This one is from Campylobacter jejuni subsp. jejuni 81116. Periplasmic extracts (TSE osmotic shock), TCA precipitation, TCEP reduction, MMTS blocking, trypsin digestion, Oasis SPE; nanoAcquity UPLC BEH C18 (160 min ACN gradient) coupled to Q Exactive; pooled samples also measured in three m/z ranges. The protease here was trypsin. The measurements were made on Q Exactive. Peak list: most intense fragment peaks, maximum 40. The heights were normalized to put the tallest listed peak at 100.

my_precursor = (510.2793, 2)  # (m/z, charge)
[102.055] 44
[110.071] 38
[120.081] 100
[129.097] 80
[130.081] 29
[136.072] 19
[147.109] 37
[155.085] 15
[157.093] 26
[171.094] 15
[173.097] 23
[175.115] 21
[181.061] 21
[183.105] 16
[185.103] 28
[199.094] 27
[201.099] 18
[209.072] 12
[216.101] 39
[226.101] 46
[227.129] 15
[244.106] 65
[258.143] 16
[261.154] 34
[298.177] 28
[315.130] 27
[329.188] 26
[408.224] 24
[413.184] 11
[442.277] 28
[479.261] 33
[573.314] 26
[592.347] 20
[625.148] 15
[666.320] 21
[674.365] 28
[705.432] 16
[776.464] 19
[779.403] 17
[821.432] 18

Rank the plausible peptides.
* NEALLAFNK, 99%

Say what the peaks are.
102.06 → immonium E
120.08 → immonium F
216.10 → a2
261.15 → y2
315.13 → b3
408.22 → y3
479.26 → y4
592.35 → y5
705.43 → y6
776.46 → y7

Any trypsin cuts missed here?
No missed cleavages.

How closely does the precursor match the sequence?
The theoretical m/z is 510.2796, which gives an error of -0.7 ppm.

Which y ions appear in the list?
y2, y3, y4, y5, y6 and y7.